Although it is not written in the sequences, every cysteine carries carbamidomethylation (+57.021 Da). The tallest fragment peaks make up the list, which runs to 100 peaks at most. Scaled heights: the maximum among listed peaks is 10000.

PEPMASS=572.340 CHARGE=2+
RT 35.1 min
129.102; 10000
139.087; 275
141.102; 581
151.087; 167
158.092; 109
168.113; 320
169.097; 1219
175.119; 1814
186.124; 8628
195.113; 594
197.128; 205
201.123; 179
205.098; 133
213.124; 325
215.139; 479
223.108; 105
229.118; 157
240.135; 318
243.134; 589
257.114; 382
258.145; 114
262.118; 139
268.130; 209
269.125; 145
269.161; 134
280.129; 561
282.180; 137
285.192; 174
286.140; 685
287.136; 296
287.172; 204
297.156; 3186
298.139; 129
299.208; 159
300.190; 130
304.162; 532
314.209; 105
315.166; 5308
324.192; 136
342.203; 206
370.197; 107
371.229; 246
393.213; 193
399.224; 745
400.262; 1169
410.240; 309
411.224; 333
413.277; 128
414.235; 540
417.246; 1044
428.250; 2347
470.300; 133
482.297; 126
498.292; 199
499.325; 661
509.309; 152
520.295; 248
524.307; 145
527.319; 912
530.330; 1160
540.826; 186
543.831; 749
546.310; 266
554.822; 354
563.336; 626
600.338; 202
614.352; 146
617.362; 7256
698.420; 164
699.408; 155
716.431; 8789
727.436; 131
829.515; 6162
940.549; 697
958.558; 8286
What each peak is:
175.119	y1
304.162	y2
417.246	y3
530.330	y4
617.362	y5
716.431	y6
829.515	y7
958.558	y8
543.831	y9²⁺
186.124	b2
315.166	b3
428.250	b4
527.319	b5
614.352	b6
727.436	b7
158.092	y1-NH3
287.136	y2-NH3
600.338	y5-NH3
698.420	y6-H2O
699.408	y6-NH3
940.549	y8-H2O
168.113	b2-H2O
169.097	b2-NH3
297.156	b3-H2O
298.139	b3-NH3
410.240	b4-H2O
411.224	b4-NH3
509.309	b5-H2O
287.172	a3
499.325	a5
563.336	p-H2O²⁺
201.123	internal SL
215.139	internal EI-CO
240.135	internal KE-H2O
243.134	internal EI
258.145	internal KE
282.180	internal IVS-H2O
300.190	internal IVS
314.209	internal SLL
324.192	internal EIV-H2O
342.203	internal EIV
371.229	internal KEI
413.277	internal IVSL
470.300	internal KEIV
Interpretation: GKEIVSLLER (0.99)
Modified residues: none; Matched intensity: 77%

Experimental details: Experimental condition: run type: standard. Fragmentation type: HCD. Sample: chemically synthesised peptides.